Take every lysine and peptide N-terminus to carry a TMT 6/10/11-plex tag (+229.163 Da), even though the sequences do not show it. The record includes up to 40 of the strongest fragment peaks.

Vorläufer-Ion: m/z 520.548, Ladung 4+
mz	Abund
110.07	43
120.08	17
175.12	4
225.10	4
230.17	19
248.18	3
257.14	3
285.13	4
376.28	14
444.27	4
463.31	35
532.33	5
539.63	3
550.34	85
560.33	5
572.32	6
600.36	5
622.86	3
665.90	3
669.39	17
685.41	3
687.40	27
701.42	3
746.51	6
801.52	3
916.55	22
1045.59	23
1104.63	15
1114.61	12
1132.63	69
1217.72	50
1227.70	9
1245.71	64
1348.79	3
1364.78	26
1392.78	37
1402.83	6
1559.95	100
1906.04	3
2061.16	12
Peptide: DVKDESLFHSSK
P(correct): 0.99
Lower-ranked matches: none close
Mods: only the fixed ones
Chemical formula: C84[13C]12H154N19[15N]3O28
Calculated mass: 2078.1617 Da
Neutral mass: 2078.163 Da
Marked peaks: 110.07 imm. H | 120.08 imm. F | 225.10 int. HS | 230.17 intact tag | 257.14 int. FH-CO | 285.13 int. FH | 376.28 y1 | 444.27 b2 | 463.31 y2 | 532.33 y3-H2O | 539.63 b10³⁺ | 550.34 y3 | 669.39 y4-H2O | 687.40 y4 | 801.52 b3 | 916.55 b4 | 1045.59 b5 | 1104.63 a6 | 1114.61 b6-H2O | 1132.63 b6 | 1217.72 a7 | 1227.70 b7-H2O | 1245.71 b7 | 1364.78 a8 | 1392.78 b8

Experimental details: The sample originates from Canis lupus familiaris. The protease here was trypsin. Mass spectrometer used: Orbitrap Fusion Lumos.